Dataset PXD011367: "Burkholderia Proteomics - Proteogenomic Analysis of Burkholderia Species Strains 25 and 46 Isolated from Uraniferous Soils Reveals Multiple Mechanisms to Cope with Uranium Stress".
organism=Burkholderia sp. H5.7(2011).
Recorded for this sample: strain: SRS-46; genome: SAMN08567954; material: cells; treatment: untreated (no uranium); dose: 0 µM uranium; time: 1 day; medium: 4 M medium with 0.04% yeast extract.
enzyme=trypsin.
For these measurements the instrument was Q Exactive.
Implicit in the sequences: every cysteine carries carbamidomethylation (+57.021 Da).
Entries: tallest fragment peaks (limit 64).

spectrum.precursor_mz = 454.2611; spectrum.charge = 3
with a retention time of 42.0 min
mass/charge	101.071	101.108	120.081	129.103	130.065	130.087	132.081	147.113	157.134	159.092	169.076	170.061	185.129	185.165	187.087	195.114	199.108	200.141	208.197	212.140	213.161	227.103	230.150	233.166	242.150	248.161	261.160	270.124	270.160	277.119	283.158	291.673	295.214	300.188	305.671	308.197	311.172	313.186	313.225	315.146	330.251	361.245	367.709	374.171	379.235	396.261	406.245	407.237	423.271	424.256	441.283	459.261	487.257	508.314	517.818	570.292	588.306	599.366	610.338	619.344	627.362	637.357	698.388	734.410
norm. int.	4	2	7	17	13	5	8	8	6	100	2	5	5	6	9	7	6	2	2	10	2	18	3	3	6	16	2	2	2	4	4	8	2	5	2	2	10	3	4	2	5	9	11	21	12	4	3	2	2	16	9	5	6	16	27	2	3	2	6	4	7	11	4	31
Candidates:
- KALQWPEFLTK	0.99
Chemical formula: C66H101N15O16; Monoisotopic mass: 1359.7551 Da; Backbone bonds with an ion: 9 of 10; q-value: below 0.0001
Ion assignments:
101.07 → Imm-Q
101.11 → a1
120.08 → Imm-F
129.10 → y1-H2O
130.09 → y1-NH3
147.11 → y1
157.13 → internal AL-CO
159.09 → Imm-W
185.13 → internal AL
199.11 → internal PE-CO
200.14 → b2
212.14 → b4-H2O²⁺
227.10 → internal PE
230.15 → y2-H2O
233.17 → internal FL-CO
242.15 → internal LQ
248.16 → y2
261.16 → internal FL
277.12 → internal EF
295.21 → b3-H2O
305.67 → b5-NH3²⁺
313.19 → internal ALQ
313.23 → b3
315.15 → internal QW
361.25 → y3
367.71 → y6²⁺
374.17 → internal PEF
423.27 → b4-H2O
424.26 → b4-NH3
441.28 → b4
487.26 → internal PEFL
508.31 → y4
588.31 → internal PEFLT
599.37 → a5
610.34 → b5-NH3
619.34 → y5-H2O
627.36 → b5
637.36 → y5
734.41 → y6